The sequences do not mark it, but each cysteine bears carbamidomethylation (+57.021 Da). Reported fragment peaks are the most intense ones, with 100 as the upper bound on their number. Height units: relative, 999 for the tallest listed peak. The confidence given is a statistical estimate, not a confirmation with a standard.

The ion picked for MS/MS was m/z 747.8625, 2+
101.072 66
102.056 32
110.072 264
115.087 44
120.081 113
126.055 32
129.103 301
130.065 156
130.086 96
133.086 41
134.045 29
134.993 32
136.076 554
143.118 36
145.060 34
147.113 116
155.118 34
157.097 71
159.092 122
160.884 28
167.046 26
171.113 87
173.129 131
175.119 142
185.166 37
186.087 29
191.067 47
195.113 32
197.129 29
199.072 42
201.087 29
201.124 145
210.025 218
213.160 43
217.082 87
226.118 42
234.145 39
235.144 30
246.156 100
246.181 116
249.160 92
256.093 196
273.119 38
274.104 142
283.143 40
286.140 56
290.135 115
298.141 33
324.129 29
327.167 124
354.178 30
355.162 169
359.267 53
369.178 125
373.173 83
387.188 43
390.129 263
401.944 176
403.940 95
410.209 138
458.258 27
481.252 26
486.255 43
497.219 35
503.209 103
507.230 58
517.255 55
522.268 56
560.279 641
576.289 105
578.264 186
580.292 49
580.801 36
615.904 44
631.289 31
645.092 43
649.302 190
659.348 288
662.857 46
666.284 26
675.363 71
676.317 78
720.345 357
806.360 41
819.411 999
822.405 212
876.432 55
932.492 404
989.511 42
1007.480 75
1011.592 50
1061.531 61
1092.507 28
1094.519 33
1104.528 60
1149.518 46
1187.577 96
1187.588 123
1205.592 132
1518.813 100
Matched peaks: 101.072 [imm. Q] | 110.072 [imm. H] | 134.045 [y(1)] | 145.060 [b(2)] | 191.067 [y(2)] | 256.093 [internal GDT-H2O] | 274.104 [internal GDT] | 286.140 [internal IGD] | 290.135 [y(3)] | 373.173 [y(4)-H2O] | 387.188 [internal IGDT] | 410.209 [b(9)++] | 486.255 [b(11)-H2O++] | 507.230 [b(5)] | 576.289 [internal PQHAAA] | 578.264 [b(6)] | 631.289 [b(7)-H2O] | 649.302 [b(7)] | 676.317 [y(7)] | 720.345 [b(8)] | 819.411 [b(9)] | 932.492 [b(10)] | 989.511 [b(11)] | 1104.528 [b(12)] | 1187.577 [b(13)-H2O] | 1205.592 [b(13)]
Best match: GSPQHAAAVIGDTVGD (very strong, 99%)
Precursor mass error: -0.4 ppm | Cleavages seen: 12 of 15 | Neutral mass: 1493.710 Da | Stretches of unproven order: G1-S2, P3-H5

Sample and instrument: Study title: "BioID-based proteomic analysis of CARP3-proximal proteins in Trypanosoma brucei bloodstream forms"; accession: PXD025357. Biological source: Trypanosoma brucei. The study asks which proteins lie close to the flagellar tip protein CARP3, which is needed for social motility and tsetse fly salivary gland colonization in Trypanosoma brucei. Peptides were produced with trypsin as the protease. Instrument: Q Exactive. These are deconvoluted peaks, so an ion of higher charge, the precursor included, can appear at its 1+ m/z.